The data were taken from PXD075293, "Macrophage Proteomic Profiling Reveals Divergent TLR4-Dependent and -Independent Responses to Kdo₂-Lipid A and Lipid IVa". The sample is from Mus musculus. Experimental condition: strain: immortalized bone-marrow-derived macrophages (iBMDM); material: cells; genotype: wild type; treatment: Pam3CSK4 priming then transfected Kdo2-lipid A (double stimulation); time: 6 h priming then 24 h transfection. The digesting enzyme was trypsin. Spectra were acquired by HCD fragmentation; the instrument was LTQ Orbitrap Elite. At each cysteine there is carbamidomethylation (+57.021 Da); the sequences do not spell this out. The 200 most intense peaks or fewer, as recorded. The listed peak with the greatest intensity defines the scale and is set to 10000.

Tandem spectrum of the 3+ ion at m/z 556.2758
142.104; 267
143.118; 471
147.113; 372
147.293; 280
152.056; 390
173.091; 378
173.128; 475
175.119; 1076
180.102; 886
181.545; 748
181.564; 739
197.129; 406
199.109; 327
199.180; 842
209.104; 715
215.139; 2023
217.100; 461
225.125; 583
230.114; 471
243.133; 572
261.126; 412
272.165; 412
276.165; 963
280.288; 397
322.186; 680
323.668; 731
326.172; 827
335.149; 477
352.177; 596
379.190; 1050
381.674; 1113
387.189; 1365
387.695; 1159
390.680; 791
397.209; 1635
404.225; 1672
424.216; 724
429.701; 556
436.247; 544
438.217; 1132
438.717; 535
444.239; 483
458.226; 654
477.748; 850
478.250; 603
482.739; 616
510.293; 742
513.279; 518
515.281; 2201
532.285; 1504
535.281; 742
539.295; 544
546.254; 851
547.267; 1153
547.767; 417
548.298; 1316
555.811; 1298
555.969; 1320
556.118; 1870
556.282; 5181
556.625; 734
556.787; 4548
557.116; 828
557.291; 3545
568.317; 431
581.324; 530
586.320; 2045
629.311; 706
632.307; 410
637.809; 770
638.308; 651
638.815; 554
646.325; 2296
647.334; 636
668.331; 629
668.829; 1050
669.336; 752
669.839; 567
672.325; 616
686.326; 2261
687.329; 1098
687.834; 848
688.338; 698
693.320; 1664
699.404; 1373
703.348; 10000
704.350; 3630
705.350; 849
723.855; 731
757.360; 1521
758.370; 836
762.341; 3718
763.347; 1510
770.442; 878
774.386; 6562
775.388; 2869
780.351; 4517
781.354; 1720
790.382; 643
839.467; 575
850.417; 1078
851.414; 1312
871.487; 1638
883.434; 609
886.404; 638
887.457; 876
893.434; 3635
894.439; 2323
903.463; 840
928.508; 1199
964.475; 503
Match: KENSSFSLAGNQQTR, 99%
Theoretical neutral mass: 1665.8071 Da
Explained intensity: 47%
Backbone bonds with an ion: 11 of 14
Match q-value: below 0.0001
Source protein: Nuclear autoantigen Sp-100 (Sp100, O35892)
Precursor neutral mass: 1665.806 Da
Order not fixed by the main ion series: K1-S4
Ion assignments:
mz,ion
175.119,y1+ +R
276.165,y2+ +T
404.225,y3+ +Q
532.285,y4+ +Q
646.325,y5+ +N
323.668,y5++
703.348,y6+ +G
352.177,y6++
774.386,y7+ +A
444.239,y8++ +L
230.114,b4++
546.254,b5+ +S
693.320,b6+ +F
780.351,b7+ +S
390.680,b7++
893.434,b8+ +L
964.475,b9+ +A
482.739,b9++
632.307,b12++ +GNQ
686.326,y6-NH3+
757.360,y7-NH3+
762.341,b7-H2O+
381.674,b7-H2O++
438.217,b8-H2O++
438.717,b8-H2O++ M+1
647.334,y5+ M+1
687.329,y6-NH3+ M+1
688.338,y6-NH3+ M+2
704.350,y6+ M+1
705.350,y6+ M+2
758.370,y7-NH3+ M+1
763.347,b7-H2O+ M+1
775.388,y7+ M+1
781.354,b7+ M+1
894.439,b8+ M+1